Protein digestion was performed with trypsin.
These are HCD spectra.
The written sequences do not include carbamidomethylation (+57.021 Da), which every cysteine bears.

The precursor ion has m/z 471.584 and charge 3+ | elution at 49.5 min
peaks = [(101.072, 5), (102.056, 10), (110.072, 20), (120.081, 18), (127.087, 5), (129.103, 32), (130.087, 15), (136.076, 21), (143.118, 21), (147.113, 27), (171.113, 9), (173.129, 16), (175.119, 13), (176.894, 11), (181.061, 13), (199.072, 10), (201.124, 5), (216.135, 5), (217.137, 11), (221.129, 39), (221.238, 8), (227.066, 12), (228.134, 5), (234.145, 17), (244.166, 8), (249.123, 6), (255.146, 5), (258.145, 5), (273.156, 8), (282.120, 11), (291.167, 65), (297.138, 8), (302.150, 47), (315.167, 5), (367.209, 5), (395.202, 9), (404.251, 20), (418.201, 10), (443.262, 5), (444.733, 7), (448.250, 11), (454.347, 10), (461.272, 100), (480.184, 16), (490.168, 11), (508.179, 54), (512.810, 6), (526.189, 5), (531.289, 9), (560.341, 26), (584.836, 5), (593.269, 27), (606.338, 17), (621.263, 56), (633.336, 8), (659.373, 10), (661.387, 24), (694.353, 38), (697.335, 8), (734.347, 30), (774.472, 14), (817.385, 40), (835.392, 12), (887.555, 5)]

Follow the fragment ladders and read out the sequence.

The 3+ precursor ion, m/z 471.584, has neutral mass 1411.730 Da.

Start at 19.018 (water plus a proton) and follow the y series from the C-terminus:
y1 147.113: +128.095 = K
y2 234.145: +87.032 = S
y3 291.167: +57.022 = G
y4 404.251: +113.084 = L/I
y5 461.272: +57.021 = G
y6 560.341: +99.069 = V
y7 661.387: +101.046 = T
y8 774.472: +113.085 = L/I
y9 887.555: +113.083 = L/I
From the last y ion to the intact peptide (MH+): 525.18 = an unresolved gap

Reading, N- to C-terminus: (525.18 Da)LLTVGLGSK (unresolved stretches are given as masses). Leu and Ile weigh the same, so both are written L.

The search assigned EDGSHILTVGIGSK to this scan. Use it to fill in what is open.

525.18 = EDGSH (calculated 525.182)
The whole peptide comes to 1411.731 Da, against 1411.730 measured.

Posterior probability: 0.99
Peak annotations:
* 102.056 = a1
* 110.072 = imm(H)
* 129.103 = y1-H2O
* 130.087 = y1-NH3
* 143.118 = internal GI-CO
* 147.113 = y1
* 171.113 = internal GI
* 173.129 = internal TV-CO
* 201.124 = internal TV
* 216.135 = y2-H2O
* 227.066 = b2-H2O
* 228.134 = internal GIG
* 234.145 = y2
* 258.145 = internal TVG
* 273.156 = y3-H2O
* 282.120 = internal GSH
* 291.167 = y3
* 315.167 = internal GIGS
* 395.202 = internal GSHI
* 404.251 = y4
* 418.201 = b8-H2O²⁺
* 443.262 = y5-H2O
* 461.272 = y5
* 508.179 = b5-H2O
* 512.810 = y10²⁺
* 526.189 = b5
* 560.341 = y6
* 584.836 = y12²⁺
* 621.263 = b6-H2O
* 661.387 = y7
* 734.347 = b7-H2O
* 774.472 = y8
* 835.392 = b8-H2O
* 887.555 = y9